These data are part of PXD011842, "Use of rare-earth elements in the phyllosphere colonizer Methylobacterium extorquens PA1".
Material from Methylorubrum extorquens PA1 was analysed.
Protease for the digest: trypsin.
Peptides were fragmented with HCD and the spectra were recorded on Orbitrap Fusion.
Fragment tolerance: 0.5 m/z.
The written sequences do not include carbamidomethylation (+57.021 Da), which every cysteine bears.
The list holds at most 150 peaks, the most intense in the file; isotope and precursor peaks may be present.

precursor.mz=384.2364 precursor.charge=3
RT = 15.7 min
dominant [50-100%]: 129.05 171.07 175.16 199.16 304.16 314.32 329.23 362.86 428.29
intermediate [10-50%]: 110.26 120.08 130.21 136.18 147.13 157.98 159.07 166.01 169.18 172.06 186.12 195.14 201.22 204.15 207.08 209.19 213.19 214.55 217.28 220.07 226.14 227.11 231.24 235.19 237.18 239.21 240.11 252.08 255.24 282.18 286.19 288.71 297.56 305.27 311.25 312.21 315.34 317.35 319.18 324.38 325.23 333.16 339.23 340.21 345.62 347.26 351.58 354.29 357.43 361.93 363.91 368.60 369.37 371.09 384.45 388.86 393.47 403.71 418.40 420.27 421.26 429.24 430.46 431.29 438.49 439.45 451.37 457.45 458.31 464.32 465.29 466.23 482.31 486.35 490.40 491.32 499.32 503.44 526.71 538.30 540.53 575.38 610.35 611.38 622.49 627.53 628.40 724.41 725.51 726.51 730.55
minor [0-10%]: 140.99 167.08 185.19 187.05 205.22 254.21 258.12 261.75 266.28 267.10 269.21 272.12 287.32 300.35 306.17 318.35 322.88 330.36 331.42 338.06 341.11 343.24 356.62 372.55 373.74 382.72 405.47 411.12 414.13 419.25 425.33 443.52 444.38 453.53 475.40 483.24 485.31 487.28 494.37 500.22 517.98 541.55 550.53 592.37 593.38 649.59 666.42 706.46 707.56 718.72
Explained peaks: y1-H2O+ (129.05), y1+ (147.13), y2+ (204.15), b2+ (237.18), y3+ (317.35), y10+++ (351.58), y4+ (430.46), b5-H2O+ (475.40)
Call: VHGKAEVILGK
Posterior probability: 0.90
PTMs: none; Elemental formula: C52H91N15O14; Calculated monoisotopic mass: 1149.6870 Da; Matched intensity: 11%; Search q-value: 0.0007; Precursor neutral mass: 1149.687 Da